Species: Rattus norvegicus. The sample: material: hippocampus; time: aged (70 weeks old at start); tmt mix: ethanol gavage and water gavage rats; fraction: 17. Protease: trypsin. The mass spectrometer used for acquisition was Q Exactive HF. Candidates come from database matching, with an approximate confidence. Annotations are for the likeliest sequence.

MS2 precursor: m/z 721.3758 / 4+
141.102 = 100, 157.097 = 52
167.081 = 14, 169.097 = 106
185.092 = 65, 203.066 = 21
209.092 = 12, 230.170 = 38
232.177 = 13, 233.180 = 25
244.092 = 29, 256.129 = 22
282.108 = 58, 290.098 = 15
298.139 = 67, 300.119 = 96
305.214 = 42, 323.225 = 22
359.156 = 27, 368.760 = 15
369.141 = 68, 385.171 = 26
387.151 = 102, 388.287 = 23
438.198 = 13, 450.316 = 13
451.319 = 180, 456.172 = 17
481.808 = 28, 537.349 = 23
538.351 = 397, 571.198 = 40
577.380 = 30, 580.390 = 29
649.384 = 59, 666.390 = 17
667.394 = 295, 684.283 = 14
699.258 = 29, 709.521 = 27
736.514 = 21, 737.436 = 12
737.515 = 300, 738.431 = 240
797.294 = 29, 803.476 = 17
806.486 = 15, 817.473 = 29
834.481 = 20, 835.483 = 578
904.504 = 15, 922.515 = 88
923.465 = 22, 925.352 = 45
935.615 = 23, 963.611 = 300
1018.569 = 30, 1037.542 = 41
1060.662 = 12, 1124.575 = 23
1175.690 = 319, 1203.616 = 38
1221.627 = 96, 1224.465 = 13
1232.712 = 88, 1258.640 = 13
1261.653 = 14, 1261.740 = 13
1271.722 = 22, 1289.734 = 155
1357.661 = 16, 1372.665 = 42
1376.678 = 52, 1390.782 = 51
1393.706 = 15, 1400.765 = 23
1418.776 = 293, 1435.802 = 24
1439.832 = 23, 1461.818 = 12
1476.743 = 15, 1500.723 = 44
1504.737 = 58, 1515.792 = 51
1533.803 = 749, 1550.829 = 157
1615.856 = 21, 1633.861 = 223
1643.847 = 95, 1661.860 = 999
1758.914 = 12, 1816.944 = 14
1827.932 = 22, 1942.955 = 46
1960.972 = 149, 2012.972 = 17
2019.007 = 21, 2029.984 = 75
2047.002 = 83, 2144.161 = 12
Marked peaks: 451.319 (y1), 538.351 (y2), 667.394 (y3), 738.431 (y4), 835.483 (y5), 922.515 (y6), 1037.542 (y7), 1124.575 (y8), 1221.627 (y9), 737.515 (b1), 963.611 (b3), 1060.662 (b4), 1175.690 (b5), 1232.712 (b6), 1289.734 (b7), 1418.776 (b8), 1533.803 (b9), 1661.860 (b10), 1758.914 (b11), 1960.972 (b13), 649.384 (y3-H2O), 817.473 (y5-H2O), 904.504 (y6-H2O), 1203.616 (y9-H2O), 1271.722 (b7-H2O), 1400.765 (b8-H2O), 1515.792 (b9-H2O), 1643.847 (b10-H2O), 1827.932 (b12-H2O), 1942.955 (b13-H2O), 2029.984 (b14-H2O), 709.521 (a1), 935.615 (a3), 1261.740 (a7), 1390.782 (a8), 1633.861 (a10), 141.102 (internal-PA-CO), 157.097 (internal-PS-CO), 167.081 (internal-PS-H2O), 169.097 (internal-PA), 185.092 (internal-PS), 203.066 (internal-SD), 244.092 (internal-DQ), 256.129 (internal-SPA), 282.108 (internal-PSD-H2O), 290.098 (internal-SDS), 298.139 (internal-PAE), 300.119 (internal-PSD), 385.171 (internal-SPAE), 387.151 (internal-PSDS), 456.172 (internal-PDGGE), 571.198 (internal-PDGGED), 305.214 (whole tag)
Proposed peptide: [TMTpro]-K[TMTpro]PEPDGGEDQPSDSPAESK[TMTpro] (99%)
Chemical formula: C104[13C]21H199N25[15N]6O45; Calculated mass: 2881.4763 Da; Error: -0.8 ppm; Share of listed intensity explained: 84%; Bonds covered: 17 of 18; From protein: ubiquitinyl hydrolase 1 (Otud7b, A0A0G2K5N0); Residues: 690-708; Order not shown by the fragments: P2-E3